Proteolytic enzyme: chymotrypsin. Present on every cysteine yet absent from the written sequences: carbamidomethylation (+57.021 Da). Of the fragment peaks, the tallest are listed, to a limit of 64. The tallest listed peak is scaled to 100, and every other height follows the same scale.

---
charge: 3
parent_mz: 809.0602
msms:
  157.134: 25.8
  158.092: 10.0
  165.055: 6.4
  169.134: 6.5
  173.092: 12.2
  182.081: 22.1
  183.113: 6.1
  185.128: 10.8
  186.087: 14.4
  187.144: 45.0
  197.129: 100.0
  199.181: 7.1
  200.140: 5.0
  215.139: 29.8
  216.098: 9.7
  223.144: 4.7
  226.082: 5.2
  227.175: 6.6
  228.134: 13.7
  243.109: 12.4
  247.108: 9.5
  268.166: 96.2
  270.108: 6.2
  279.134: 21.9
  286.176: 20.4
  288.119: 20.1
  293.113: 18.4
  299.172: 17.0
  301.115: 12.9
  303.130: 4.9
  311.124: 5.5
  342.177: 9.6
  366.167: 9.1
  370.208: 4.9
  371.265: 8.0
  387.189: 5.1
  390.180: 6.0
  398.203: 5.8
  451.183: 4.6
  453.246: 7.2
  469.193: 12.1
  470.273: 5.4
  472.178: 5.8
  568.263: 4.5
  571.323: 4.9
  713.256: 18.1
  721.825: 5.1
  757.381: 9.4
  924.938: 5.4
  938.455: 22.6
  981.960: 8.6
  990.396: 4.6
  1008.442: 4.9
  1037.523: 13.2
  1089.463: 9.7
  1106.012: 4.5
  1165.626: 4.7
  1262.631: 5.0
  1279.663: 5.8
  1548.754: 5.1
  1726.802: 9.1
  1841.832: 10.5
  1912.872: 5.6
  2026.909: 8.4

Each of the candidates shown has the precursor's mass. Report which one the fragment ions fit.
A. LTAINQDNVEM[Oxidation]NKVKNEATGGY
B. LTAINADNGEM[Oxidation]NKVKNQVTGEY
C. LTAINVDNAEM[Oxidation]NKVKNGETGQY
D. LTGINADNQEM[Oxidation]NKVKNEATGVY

B: LTAINADNGEM[Oxidation]NKVKNQVTGEY.

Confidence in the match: 99%
Fragment assignments:
157.134,internal AI-CO
158.092,internal NA-CO
173.092,internal TA
182.081,y1
185.128,internal AI
186.087,internal NA
187.144,a2
197.129,b2-H2O
200.140,internal IN-CO
215.139,b2
228.134,internal IN
243.109,internal NQ
268.166,b3-H2O
270.108,internal TGE-H2O
286.176,b3
288.119,internal TGE
293.113,y2-H2O
299.172,internal AIN
301.115,internal NAD
311.124,y2
342.177,internal NQV
370.208,internal AINA
387.189,internal VTGE
390.180,internal M[Oxidation]NK
451.183,y4-H2O
469.193,y4
470.273,internal VKNQ
568.263,y5
938.455,y8
1037.523,y9
1106.012,y20++
1165.626,y10
1262.631,y11-NH3
1279.663,y11
1726.802,y15
1841.832,y16
1912.872,y17
2026.909,y18